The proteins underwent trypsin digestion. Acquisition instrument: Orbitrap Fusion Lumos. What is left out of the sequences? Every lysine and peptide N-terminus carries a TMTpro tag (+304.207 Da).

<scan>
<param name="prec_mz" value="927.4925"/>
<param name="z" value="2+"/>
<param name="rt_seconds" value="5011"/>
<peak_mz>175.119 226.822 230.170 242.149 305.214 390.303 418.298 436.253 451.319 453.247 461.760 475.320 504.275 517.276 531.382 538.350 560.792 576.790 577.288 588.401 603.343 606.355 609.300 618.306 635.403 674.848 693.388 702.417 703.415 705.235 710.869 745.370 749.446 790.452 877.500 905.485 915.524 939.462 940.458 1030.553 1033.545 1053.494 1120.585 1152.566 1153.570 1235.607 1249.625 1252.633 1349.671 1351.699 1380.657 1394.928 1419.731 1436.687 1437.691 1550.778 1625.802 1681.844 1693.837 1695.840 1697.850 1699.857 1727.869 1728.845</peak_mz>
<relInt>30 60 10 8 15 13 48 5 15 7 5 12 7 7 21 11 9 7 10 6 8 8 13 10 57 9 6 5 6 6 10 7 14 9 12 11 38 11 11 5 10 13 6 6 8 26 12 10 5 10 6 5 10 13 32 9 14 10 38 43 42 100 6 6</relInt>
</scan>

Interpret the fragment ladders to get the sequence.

The neutral mass of the precursor (m/z 927.4925, 2+) is 1852.970 Da.

The y-ion series, read from the C-terminus, with a start of 19.018 (water plus a proton):
y1 175.119: +156.101 = R
y 504.275: +329.156 = an open gap
y 603.343: +99.068 = V
y 702.417: +99.074 = V
y 915.524: +213.107 = tentatively G + R, or N + V, order unknown
y 1030.553: +115.029 = D
y 1436.687: +406.134 = an open gap
From the last y ion to the whole peptide (MH+): 417.29 = L/I with the terminal +304.21

b series, N-terminal end first, starting from the mass of a proton (1.007):
b1 418.298: +417.291 = L/I with the terminal +304.21
b2 475.320: +57.022 = G
b3 606.355: +131.035 = M
b4 693.388: +87.033 = S
b6 939.462: +246.074 = tentatively D + M, order unknown
b7 1053.494: +114.032 = N
b8 1152.566: +99.072 = V

Joining the ladders at b 693.388 and y 1030.553: 131.04 = M

Together the steps give LGMSMDNVVV[329.156 Da]R, with each open stretch written as its mass. Any L could be I.

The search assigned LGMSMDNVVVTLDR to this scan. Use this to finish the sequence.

The gap of 329.156 is TLD, calculated 329.159.
Calculated mass 1852.971 Da; observed 1852.970 Da.

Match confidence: very high
Explained peaks: y1 at 175.119, tag ion at 305.214, a1 at 390.303, b1 at 418.298, b2 at 475.320, y4 at 504.275, y5 at 603.343, b3 at 606.355, b4 at 693.388, y6 at 702.417, y8 at 915.524, b6 at 939.462, b6 isotope at 940.458, y9 at 1030.553, b7 at 1053.494, b8 at 1152.566, b8 isotope at 1153.570, y13 at 1436.687